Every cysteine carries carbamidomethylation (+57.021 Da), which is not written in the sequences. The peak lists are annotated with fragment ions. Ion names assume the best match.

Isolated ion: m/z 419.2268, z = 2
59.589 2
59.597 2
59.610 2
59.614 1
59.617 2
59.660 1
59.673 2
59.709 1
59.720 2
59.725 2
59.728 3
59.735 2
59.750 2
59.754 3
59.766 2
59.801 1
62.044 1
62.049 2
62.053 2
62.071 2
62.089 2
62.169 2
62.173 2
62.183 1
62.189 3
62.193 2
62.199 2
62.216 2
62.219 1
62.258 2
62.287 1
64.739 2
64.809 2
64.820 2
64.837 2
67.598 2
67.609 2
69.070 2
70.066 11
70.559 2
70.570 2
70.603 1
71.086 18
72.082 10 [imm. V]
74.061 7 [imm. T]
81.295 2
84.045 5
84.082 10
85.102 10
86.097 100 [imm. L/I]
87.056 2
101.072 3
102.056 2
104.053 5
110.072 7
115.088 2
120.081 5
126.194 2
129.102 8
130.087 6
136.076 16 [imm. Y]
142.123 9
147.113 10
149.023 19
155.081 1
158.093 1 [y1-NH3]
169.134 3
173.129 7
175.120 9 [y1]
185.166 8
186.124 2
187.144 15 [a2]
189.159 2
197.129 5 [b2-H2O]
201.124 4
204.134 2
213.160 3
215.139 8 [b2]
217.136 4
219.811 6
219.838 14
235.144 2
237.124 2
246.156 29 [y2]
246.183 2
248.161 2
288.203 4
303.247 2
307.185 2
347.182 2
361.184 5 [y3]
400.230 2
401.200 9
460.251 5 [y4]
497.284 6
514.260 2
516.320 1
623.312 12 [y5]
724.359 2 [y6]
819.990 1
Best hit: ITYVDAR
Confidence: 0.99
Theoretical neutral mass: 836.4392 Da
From protein: Probable ribosome biogenesis protein RLP24 (RpL24-like, Q9VGN9)
Taxon: Drosophila melanogaster
Measured neutral mass: 836.439 Da

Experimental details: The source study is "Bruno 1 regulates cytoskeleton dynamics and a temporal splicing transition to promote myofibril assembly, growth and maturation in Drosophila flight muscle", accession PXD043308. The sample is from Drosophila melanogaster. Conditions of this sample: material: flight muscle. Peptides were produced with trypsin as the protease. The fragmentation method was HCD, and the measurements were made on Q Exactive HF.